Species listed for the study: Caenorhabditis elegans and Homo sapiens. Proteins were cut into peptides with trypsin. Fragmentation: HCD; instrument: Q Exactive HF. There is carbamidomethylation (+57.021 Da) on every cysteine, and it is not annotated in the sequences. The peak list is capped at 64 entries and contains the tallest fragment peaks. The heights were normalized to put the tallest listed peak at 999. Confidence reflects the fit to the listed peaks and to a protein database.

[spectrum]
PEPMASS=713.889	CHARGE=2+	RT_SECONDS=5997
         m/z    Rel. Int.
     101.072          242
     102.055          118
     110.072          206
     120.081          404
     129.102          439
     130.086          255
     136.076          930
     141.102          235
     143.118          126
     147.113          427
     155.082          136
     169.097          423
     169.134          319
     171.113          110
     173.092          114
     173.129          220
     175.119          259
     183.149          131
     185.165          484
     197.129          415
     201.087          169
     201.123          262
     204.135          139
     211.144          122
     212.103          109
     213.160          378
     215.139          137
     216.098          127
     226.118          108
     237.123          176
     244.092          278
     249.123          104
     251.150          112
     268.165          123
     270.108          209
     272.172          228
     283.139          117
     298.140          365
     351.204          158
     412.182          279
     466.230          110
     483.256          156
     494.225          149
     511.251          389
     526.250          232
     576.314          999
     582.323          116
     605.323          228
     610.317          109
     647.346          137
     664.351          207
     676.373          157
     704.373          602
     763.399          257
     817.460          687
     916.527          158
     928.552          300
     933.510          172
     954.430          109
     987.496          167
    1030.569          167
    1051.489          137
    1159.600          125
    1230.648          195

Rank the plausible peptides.
VPAENVLGAPGAGFK
Est. probability: 99%

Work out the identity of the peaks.
147.113,y1
351.204,y3
576.314,y6
647.346,y7
704.373,y8
817.460,y9
916.527,y10
1030.569,y11
1159.600,y12
1230.648,y13
664.351,y14^2
197.129,b2
268.165,b3
511.251,b5
610.317,b6
129.102,y1-18
130.086,y1-17
494.225,b5-17
763.399,b8-17
169.134,a2
483.256,a5
582.323,a6
226.118,internal GAP
283.139,internal GAPG
298.140,internal PAE
412.182,internal PAEN
102.055,imm E
120.081,imm F

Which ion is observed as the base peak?
The peak at m/z 576.314 is the ion y6, which here means the last 6 residues (PGAGFK), charge 1+.

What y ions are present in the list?
y1, y3, y6, y7, y8, y9, y10, y11, y12, y13 and y14.